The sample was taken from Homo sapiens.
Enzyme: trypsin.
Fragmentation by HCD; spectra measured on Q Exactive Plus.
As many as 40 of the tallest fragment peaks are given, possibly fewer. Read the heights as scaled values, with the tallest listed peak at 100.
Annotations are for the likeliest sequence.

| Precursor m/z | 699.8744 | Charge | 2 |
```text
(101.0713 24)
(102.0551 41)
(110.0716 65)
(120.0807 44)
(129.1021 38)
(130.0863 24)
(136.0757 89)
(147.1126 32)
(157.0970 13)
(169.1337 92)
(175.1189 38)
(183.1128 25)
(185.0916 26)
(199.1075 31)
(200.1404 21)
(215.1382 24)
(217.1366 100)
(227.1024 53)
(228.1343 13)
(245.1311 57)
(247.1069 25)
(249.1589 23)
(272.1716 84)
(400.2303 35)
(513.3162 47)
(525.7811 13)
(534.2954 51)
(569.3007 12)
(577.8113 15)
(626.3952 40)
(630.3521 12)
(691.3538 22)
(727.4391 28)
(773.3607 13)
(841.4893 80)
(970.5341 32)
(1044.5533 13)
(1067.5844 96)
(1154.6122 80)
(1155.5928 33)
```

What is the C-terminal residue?
Residue: arginine (R).

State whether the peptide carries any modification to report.
None to report.

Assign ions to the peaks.
217.14 → a2
1067.58 → y9
272.17 → y2
841.49 → y7
1154.61 → y10
245.13 → b2
227.10 → internal-PE
534.30 → y9 2+
513.32 → y4
102.06 → imm E
626.40 → y5
175.12 → y1
400.23 → y3
970.53 → y8
199.11 → internal-PE-CO
727.44 → y6
185.09 → internal-SP
101.07 → imm Q
215.14 → internal-TL
691.35 → precursor-NH3 2+
577.81 → y10 2+
525.78 → y9-NH3 2+
157.10 → internal-SP-CO
569.30 → y10-NH3 2+

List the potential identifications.
1. LMSPENTLLQPR [99%]

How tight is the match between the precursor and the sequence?
The expected m/z is 699.8741, making the error +0.4 ppm.

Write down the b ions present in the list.
b2.

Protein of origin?
DEP domain-containing mTOR-interacting protein (DEPTOR, Q8TB45), residues 143 to 154.

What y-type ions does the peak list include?
y1, y2, y3, y4, y5, y6, y7, y8, y9 and y10.